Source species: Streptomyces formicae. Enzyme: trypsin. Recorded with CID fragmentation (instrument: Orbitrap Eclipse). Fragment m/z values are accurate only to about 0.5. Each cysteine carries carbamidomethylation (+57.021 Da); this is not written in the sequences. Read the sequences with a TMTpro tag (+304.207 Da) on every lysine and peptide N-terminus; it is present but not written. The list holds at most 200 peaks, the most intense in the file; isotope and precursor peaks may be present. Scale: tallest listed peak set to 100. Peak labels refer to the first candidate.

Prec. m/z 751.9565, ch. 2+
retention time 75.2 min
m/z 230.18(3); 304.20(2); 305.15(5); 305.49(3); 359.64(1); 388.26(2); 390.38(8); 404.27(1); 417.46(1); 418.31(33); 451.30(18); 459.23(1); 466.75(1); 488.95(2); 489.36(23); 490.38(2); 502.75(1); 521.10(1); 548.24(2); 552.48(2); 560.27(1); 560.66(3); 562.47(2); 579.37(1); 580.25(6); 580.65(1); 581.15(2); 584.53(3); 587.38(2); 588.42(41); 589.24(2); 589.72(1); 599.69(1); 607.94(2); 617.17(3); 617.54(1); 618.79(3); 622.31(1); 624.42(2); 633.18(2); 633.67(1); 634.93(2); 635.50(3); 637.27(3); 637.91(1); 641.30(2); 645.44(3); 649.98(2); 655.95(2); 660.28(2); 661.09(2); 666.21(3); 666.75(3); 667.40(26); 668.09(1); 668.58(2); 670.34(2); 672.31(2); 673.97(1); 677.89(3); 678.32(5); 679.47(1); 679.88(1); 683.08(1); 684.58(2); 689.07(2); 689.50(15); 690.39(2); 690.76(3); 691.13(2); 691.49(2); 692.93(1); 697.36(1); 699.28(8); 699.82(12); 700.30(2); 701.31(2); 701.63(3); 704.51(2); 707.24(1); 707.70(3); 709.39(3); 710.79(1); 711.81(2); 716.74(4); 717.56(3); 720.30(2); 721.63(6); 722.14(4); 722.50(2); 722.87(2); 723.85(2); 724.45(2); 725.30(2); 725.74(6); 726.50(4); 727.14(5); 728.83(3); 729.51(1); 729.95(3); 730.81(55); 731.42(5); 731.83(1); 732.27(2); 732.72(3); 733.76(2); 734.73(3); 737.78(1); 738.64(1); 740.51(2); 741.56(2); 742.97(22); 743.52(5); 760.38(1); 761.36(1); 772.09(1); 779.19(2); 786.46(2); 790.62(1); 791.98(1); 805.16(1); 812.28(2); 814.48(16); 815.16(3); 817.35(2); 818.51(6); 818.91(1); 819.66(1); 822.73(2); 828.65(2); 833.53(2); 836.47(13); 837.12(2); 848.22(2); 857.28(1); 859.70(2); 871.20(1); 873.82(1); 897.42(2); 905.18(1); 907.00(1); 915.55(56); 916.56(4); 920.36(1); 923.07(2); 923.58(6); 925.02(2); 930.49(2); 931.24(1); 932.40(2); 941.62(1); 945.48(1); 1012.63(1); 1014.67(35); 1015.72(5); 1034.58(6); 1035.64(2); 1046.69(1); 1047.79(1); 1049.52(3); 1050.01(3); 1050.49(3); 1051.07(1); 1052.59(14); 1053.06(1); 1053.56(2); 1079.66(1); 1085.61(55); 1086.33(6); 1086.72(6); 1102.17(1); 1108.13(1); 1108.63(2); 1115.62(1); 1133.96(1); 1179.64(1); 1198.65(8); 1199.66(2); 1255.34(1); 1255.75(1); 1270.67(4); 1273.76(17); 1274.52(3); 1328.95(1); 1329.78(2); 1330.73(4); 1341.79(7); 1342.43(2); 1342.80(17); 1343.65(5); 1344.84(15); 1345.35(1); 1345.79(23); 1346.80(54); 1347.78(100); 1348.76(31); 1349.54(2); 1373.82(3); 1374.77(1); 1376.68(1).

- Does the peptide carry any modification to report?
  No reportable modification.

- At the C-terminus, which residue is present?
  Lysine, K.

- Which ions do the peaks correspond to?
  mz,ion
915.55,y5
1085.61,y7
588.42,b3
1014.67,y6
418.31,b1
667.40,y3
489.36,b2
742.97,p-H2O++
451.30,y1
814.48,y4
689.50,b4
1052.59,b7
836.47,b5
390.38,a1
923.58,b6
1034.58,b7-H2O
818.51,b5-H2O
1015.72,y6 isotope
916.56,y5 isotope
589.24,b3 isotope
1035.64,b7-H2O isotope
690.39,b4 isotope
490.38,b2 isotope

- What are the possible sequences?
  LAVTFSEK, 0.99